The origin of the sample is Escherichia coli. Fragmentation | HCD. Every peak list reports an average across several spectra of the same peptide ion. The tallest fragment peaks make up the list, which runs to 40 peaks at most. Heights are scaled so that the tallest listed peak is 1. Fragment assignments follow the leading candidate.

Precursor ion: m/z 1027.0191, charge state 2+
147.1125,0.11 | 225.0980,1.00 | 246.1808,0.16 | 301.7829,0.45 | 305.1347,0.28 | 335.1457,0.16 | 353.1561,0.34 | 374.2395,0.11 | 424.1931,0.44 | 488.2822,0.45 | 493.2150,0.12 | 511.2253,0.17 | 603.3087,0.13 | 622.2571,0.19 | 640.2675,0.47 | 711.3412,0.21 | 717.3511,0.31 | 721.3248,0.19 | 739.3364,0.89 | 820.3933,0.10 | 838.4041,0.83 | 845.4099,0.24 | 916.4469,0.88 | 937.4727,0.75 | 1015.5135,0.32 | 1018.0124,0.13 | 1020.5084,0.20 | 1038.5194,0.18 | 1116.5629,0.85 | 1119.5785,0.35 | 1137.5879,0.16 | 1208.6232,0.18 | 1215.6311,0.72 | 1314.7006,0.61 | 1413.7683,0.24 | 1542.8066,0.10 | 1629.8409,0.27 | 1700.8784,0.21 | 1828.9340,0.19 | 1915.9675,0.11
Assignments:
y1: 147.1125
y2: 246.1808
y3: 374.2395
y4: 488.2822
y5: 603.3087
y6: 717.3511
y7: 845.4099
y8: 916.4469
y9: 1015.5135
y10: 1116.5629
y11: 1215.6311
y12: 1314.7006
y13: 1413.7683
y14: 1542.8066
y15: 1629.8409
y16: 1700.8784
y17: 1828.9340
y18: 1915.9675
b2: 225.0980
b3: 353.1561
b4: 424.1931
b5: 511.2253
b6: 640.2675
b7: 739.3364
b8: 838.4041
b9: 937.4727
b10: 1038.5194
b11: 1137.5879
b12: 1208.6232
b3-H2O: 335.1457
b5-H2O: 493.2150
b6-H2O: 622.2571
b7-H2O: 721.3248
b8-H2O: 820.3933
b10-H2O: 1020.5084
b11-H2O: 1119.5785
a7: 711.3412
p-H2O²⁺: 1018.0124
Candidates:
1. HSQASEVVVTVAQNDNQVK (confidence 0.99)
Calculated mass: 2052.0236 Da; Share of listed intensity explained: 95%; Source protein: Nitrate/nitrite sensor protein NarX (narX, P0AFA2); Protein's organism: Escherichia coli; Order not shown by the fragments: none